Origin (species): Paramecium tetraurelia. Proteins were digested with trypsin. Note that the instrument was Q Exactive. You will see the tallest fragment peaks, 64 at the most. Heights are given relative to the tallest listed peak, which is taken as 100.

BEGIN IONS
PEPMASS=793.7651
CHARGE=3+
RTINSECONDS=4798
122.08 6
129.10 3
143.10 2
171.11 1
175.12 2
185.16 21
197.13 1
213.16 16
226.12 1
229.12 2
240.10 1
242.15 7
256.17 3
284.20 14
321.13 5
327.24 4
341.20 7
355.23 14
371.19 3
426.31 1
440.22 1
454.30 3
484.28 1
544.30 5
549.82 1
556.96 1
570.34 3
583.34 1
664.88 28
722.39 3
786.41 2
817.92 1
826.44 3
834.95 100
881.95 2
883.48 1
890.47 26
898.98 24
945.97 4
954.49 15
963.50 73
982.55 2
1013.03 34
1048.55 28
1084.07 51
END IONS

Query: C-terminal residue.
R, arginine.

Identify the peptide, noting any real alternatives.
VIAAVEQPQDVMVVSSRPIGQR, probability 0.99

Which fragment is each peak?
175.12 y1 +R; 570.34 y5; 549.82 y10^2; 664.88 y12^2 +VM; 722.39 y13^2 +D; 834.95 y15^2 +PQ; 898.98 y16^2 +Q; 963.50 y17^2 +E; 1013.03 y18^2 +V; 1048.55 y19^2 +A; 1084.07 y20^2 +A; 213.16 b2 +VI; 284.20 b3 +A; 355.23 b4 +A; 454.30 b5 +V; 583.34 b6 +E; 883.48 y8-NH3; 982.55 y9-NH3; 826.44 y15-NH3^2; 890.47 y16-NH3^2; 954.49 y17-H2O^2; 185.16 a2; 327.24 a4; 426.31 a5; 171.11 internal AV; 226.12 internal QP; 229.12 internal VE; 242.15 internal AAV; 256.17 internal IAA; 341.20 internal SRP; 371.19 internal AAVE; 440.22 internal PQDV

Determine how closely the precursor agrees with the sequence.
The expected m/z is 793.7653, making the error -0.2 ppm.

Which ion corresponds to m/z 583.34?
m/z 583.34 = b6; the first 6 residues (VIAAVE), charge 1+.

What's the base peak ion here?
The signal at m/z 834.95 is annotated y15^2: the last 15 residues (PQDVMVVSSRPIGQR), charge 2+.

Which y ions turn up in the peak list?
y1, y5, y10, y12, y13, y15, y16, y17, y18, y19 and y20.